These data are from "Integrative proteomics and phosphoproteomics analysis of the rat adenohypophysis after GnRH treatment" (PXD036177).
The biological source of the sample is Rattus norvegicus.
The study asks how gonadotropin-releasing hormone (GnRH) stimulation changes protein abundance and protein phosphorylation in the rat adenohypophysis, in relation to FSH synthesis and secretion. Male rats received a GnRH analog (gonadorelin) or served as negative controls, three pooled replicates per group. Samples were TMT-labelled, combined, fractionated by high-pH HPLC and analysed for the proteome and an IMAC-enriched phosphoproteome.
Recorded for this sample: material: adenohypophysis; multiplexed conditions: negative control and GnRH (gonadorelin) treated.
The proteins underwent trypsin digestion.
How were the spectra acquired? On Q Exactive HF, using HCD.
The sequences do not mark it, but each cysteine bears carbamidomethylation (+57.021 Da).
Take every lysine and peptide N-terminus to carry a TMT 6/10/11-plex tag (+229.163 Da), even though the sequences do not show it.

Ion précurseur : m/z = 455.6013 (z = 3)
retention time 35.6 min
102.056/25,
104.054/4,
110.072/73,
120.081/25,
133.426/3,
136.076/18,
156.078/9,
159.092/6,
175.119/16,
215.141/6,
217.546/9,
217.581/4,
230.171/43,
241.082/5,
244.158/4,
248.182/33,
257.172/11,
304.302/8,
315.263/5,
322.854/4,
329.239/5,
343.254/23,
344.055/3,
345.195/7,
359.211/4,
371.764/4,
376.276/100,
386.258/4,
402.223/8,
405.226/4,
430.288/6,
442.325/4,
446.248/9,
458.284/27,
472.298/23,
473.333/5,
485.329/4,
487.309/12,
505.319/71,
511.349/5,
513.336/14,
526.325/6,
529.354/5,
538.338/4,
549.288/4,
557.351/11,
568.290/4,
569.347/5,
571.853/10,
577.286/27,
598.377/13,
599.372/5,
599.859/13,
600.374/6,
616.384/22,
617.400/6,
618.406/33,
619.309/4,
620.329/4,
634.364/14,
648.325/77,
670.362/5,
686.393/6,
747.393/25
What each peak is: 376.276 -> y1, 505.319 -> y2, 618.406 -> y3, 359.211 -> b1, 446.248 -> b2, 577.286 -> b3, 648.325 -> b4, 747.393 -> b5, 487.309 -> y2-H2O, 244.158 -> y2-H2O^2, 549.288 -> a3, 620.329 -> a4, 102.056 -> imm. E, 104.054 -> imm. M, 230.171 -> cleaved tag
Putative peptide: ESMAVLEK
Estimated probability: 0.99
Modifications: only the fixed ones; Chemical formula: C54[13C]8H107N11[15N]2O18S; Monoisotopic mass: 1363.7787 Da; Precursor error: +2.5 ppm; Bonds covered: 7 of 7; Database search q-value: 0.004; Source protein: Calcium binding protein 39 (Cab39, D3ZJ77); Residues: 21-28; Precursor neutral mass: 1363.782 Da; Residues the ladder does not order: none